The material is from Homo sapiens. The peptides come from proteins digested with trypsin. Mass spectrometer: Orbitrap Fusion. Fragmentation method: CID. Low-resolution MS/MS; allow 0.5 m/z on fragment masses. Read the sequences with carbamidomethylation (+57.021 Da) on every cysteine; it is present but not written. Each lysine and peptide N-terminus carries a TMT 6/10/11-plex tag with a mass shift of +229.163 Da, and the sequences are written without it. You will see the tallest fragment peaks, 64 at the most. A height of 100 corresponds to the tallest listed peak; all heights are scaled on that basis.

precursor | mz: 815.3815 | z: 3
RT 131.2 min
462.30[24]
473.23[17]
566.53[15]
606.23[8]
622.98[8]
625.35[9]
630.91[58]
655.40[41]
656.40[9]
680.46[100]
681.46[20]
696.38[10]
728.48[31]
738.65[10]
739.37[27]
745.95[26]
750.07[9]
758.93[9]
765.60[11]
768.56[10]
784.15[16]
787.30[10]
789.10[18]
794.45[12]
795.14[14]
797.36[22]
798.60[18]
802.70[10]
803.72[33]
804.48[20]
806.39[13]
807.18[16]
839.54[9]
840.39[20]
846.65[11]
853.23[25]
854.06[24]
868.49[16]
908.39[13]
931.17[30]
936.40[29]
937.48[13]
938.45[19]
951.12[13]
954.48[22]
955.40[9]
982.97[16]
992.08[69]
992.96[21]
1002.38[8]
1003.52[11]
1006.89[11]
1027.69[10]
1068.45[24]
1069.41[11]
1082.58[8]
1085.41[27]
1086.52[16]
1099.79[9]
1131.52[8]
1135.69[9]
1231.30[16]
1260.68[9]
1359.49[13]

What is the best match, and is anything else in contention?
YYVPSYEEVMNTNYSEAR [0.99]

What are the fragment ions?
462.30 y4 | 625.35 y5 | 630.91 b8^2 | 655.40 b3 | 656.40 b3+i | 680.46 b9^2 | 739.37 y6 | 745.95 b10^2 | 803.72 y13^2 | 839.54 b5 | 840.39 y7 | 954.48 y8 | 955.40 y8+i | 992.08 b14^2 | 1085.41 y9 | 1086.52 y9+i | 1131.52 b7 | 1135.69 b17^2 | 1260.68 b8

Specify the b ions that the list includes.
b3, b5, b7, b8, b9, b10, b14 and b17.

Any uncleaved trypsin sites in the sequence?
No missed cleavages.

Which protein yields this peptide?
Transmembrane protein 51 (TMEM51, Q9NW97), residues 129 to 146.

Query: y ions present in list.
y4, y5, y6, y7, y8, y9 and y13.